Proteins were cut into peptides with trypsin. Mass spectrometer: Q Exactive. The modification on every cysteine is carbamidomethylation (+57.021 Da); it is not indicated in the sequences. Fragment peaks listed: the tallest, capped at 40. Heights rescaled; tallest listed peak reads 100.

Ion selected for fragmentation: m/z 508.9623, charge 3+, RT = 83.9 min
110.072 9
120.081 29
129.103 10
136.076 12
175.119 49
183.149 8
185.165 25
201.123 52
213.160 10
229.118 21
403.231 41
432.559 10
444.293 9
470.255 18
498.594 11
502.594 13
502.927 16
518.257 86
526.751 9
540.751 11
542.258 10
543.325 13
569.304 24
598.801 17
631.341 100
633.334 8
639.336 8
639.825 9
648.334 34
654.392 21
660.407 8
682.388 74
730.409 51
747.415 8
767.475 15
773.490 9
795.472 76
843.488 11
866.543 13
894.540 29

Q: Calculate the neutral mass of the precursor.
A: 1523.865 Da; that is (m/z − 1.00728) times 3.

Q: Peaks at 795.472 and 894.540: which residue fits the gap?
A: The gap amounts to 99.068; the matching residue is valine (V) at residue mass 99.068.

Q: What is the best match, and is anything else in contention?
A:
#1 DVRPTILVIDIDR, firm

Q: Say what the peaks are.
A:
- y1, 175.119
- internal LV-CO, 185.165
- internal ID-CO, 201.123
- internal LV, 213.160
- internal ID, 229.118
- y3, 403.231
- y4, 518.257
- b5, 569.304
- y5, 631.341
- a6, 654.392
- b6, 682.388
- y6, 730.409
- a7, 767.475
- b7, 795.472
- y7, 843.488
- a8, 866.543
- b8, 894.540